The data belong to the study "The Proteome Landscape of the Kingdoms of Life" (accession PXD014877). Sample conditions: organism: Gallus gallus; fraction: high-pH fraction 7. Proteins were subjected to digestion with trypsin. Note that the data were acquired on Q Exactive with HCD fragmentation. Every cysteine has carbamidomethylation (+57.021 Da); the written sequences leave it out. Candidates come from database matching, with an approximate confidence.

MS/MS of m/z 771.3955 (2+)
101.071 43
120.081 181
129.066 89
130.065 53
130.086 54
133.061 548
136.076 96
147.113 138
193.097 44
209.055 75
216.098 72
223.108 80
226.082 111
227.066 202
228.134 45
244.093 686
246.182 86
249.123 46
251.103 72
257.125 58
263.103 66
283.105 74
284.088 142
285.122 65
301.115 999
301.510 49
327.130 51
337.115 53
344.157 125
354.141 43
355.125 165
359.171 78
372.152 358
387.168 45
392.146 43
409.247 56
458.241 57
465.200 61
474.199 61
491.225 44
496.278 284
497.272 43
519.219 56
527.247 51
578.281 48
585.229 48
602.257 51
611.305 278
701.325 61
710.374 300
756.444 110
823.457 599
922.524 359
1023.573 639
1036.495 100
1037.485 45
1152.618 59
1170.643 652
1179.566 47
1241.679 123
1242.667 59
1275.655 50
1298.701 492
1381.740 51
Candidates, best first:
1) DQGAFTVLVDSYVK	firm, 99%
Error: -0.6 ppm | Share of listed intensity explained: 80% | Bond coverage: 12 of 13 | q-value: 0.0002 | Species: Gallus gallus | Precursor neutral mass: 1540.776 Da | Residues the ladder does not order: D1-Q2
Assigned peaks:
147.113 y1
246.182 y2
409.247 y3
496.278 y4
611.305 y5
710.374 y6
823.457 y7
922.524 y8
1023.573 y9
1170.643 y10
1241.679 y11
1298.701 y12
244.093 b2
301.115 b3
372.152 b4
519.219 b5
130.086 y1-NH3
226.082 b2-H2O
227.066 b2-NH3
283.105 b3-H2O
284.088 b3-NH3
354.141 b4-H2O
355.125 b4-NH3
602.257 b6-H2O
701.325 b7-H2O
216.098 a2
344.157 a4
491.225 a5
129.066 int GA
223.108 int SY-CO
249.123 int FT
251.103 int SY
257.125 int QGA
465.200 int VDSY
101.071 imm. Q
120.081 imm. F
136.076 imm. Y